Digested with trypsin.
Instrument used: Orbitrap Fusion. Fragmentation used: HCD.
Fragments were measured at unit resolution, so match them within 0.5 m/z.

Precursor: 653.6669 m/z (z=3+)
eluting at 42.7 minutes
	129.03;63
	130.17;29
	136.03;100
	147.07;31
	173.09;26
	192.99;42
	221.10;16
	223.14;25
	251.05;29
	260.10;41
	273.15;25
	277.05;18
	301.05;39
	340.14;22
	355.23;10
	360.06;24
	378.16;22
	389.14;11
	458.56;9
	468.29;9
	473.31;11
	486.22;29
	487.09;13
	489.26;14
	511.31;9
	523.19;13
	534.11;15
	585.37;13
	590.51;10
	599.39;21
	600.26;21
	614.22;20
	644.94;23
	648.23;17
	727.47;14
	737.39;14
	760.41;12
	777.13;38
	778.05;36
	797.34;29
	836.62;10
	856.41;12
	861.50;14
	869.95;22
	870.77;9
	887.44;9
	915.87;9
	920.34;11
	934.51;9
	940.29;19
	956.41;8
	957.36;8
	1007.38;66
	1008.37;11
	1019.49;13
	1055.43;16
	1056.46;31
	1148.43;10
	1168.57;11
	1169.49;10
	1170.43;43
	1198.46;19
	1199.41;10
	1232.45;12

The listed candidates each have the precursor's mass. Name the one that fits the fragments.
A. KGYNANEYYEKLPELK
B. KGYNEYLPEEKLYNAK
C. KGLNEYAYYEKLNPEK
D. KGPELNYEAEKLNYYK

A: KGYNANEYYEKLPELK. Matched fragment ions of the b and y series: 17 for A, 4 for B, 7 for C and 5 for D.

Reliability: secure
Peak labels: y1-H2O 129.03, Imm-Y 136.03, y1 147.07, y2 260.10, y3 389.14, y4 486.22, y4 M+1 487.09, b5 534.11, y5 599.39, b6 648.23, y6 727.47, b12^2 737.39, y7 856.41, y14^2 887.44, y15^2 915.87, b8 940.29, y8 1019.49, b10 1232.45